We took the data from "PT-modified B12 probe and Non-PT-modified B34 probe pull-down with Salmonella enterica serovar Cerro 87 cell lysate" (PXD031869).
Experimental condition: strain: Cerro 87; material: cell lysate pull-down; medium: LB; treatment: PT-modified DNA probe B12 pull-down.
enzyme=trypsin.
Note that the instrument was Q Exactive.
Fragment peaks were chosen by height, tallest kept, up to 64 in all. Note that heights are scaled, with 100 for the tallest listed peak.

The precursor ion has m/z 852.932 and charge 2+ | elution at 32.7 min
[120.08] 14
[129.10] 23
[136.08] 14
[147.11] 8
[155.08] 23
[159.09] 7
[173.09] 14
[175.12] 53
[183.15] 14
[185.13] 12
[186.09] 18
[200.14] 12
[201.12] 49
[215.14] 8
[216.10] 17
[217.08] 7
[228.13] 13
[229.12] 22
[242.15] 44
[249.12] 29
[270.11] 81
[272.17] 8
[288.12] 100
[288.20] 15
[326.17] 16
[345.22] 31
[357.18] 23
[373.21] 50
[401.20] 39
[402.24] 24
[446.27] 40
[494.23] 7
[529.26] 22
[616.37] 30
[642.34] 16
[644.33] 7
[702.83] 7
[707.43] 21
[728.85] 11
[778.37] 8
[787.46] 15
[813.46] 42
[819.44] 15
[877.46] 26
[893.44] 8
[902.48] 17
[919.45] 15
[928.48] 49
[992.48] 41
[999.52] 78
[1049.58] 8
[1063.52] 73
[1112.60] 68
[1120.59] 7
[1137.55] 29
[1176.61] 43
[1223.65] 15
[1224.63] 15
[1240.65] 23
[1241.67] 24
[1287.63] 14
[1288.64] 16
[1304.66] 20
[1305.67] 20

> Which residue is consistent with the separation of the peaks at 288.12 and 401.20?
The step is 113.08; leucine or isoleucine (L/I) has residue mass 113.08 and matches it.

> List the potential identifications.
ATDIQLADNM(+15.99)GITGLR [high]

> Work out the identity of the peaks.
175.12 = y1, 288.20 = y2, 345.22 = y3, 446.27 = y4, 616.37 = y6, 877.46 = y8, 992.48 = y9, 1063.52 = y10, 1176.61 = y11, 1304.66 = y12, 173.09 = b2, 288.12 = b3, 401.20 = b4, 529.26 = b5, 642.34 = b6, 813.46 = y8-CH4SO, 928.48 = y9-CH4SO, 999.52 = y10-CH4SO, 1112.60 = y11-CH4SO, 1240.65 = y12-CH4SO, 1287.63 = y12-NH3, 644.33 = y12-NH3²⁺, 155.08 = b2-H2O, 270.11 = b3-H2O, 373.21 = a4, 185.13 = internal-LA, 201.12 = internal-DI-CO, 215.14 = internal-IT, 217.08 = internal-TD, 229.12 = internal-DI, 242.15 = internal-IQ, 357.18 = internal-DIQ, 1288.64 = y12-NH3 isotope, 1305.67 = y12 isotope